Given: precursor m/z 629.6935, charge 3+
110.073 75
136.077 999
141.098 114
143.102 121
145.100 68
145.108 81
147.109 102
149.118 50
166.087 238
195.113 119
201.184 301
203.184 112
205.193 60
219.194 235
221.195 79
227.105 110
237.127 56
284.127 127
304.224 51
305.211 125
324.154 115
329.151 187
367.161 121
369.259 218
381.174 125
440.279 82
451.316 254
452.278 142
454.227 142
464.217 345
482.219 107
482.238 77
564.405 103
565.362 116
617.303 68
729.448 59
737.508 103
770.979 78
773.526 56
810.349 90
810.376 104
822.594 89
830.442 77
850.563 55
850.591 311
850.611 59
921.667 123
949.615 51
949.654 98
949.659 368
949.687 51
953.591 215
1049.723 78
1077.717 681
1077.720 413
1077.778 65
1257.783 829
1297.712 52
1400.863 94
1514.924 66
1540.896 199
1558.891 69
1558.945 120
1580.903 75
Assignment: (itraq8)-K(itraq8)LVQPPEGTYF (0.99)
Modifications: an iTRAQ 8-plex tag on the N-terminus and an iTRAQ 8-plex tag on K1; Calculated monoisotopic mass: 1886.0763 Da; Precursor neutral mass: 1886.059 Da; Stretches of unproven order: P5-E7
Fragment annotation:
110.073 75 none
136.077 999 immonium Y
141.098 114 none
143.102 121 none
145.100 68 none
145.108 81 none
147.109 102 none
149.118 50 none
166.087 238 y1
195.113 119 none
201.184 301 none
203.184 112 none
205.193 60 none
219.194 235 none
221.195 79 none
227.105 110 none
237.127 56 none
284.127 127 none
304.224 51 none
305.211 125 cleaved tag
324.154 115 internal PPE
329.151 187 y2
367.161 121 none
369.259 218 b1^2
381.174 125 internal PPEG
440.279 82 none
451.316 254 none
452.278 142 none
454.227 142 none
464.217 345 none
482.219 107 none
482.238 77 none
564.405 103 none
565.362 116 none
617.303 68 none
729.448 59 b8^2
737.508 103 b1
770.979 78 b9-H2O^2
773.526 56 none
810.349 90 none
810.376 104 y7
822.594 89 a2
830.442 77 none
850.563 55 none
850.591 311 b2
850.611 59 none
921.667 123 a3
949.615 51 none
949.654 98 none
949.659 368 b3
949.687 51 none
953.591 215 none
1049.723 78 a4
1077.717 681 none
1077.720 413 b4
1077.778 65 none
1257.783 829 none
1297.712 52 none
1400.863 94 b7
1514.924 66 none
1540.896 199 none
1558.891 69 none
1558.945 120 b9
1580.903 75 none

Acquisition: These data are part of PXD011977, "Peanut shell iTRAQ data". The sample derives from Arachis hypogaea. Recorded for this sample: run type: fraction series; material: shell; extract: high-pH reversed-phase peptide fraction; itraq channels: mixed treatment conditions. Peptides were generated by digestion with trypsin. Spectra from TripleTOF 5600.